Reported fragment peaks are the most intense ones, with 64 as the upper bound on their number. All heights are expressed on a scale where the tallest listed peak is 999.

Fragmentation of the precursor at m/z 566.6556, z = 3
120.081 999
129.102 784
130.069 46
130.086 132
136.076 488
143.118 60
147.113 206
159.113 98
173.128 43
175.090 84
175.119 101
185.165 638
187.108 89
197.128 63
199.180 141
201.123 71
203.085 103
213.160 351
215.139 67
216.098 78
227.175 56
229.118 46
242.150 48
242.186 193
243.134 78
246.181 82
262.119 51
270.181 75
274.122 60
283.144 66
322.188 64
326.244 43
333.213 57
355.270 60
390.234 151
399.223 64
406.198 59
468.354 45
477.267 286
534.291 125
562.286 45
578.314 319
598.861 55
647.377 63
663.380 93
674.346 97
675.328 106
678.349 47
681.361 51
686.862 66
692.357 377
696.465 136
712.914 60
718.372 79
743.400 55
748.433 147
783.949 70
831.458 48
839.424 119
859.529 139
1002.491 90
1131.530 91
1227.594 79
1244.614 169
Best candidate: VLIKLEYFNTSGSVK - 0.99
Modifications: none
Molecular formula: C79H128N18O23
Error: +2.9 ppm
Intensity explained: 81%
Bond coverage: 13 of 14
From protein: cysteine synthase (cysK, C7GAZ8)
Residues: 33-47
Measured neutral mass: 1696.945 Da
Stretches of unproven order: V1-L2
Interpreted peaks: imm. F 120.081, y1-H2O 129.102, y1-NH3 130.086, imm. Y 136.076, y1 147.113, a2 185.165, y4-NH3^2+ 187.108, internal LI-CO 199.180, b2 213.160, internal LE-CO 215.139, internal NT 216.098, internal LI 227.175, internal IK 242.186, internal LE 243.134, y2 246.181, internal FN 262.119, b3 326.244, y3 333.213, internal LIK 355.270, y4 390.234, internal LEY 406.198, internal LIKL 468.354, y5 477.267, internal KLEY 534.291, y6 578.314, y7-H2O 674.346, y7-NH3 675.328, y12-NH3^2+ 678.349, y12^2+ 686.862, y7 692.357, b6 696.465, b13-NH3^2+ 718.372, y13^2+ 743.400, y8 839.424, b7 859.529, y9 1002.491, y10 1131.530, y11-NH3 1227.594, y11 1244.614

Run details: Sample organism: Roseburia intestinalis L1-82. Experimental condition: strain: L1-82; genome: PRJNA30005; medium: YCFA with 0.5% acetylated galactoglucomannan; time: mid-exponential phase. Digest: trypsin. Instrument and fragmentation method: Q Exactive, HCD.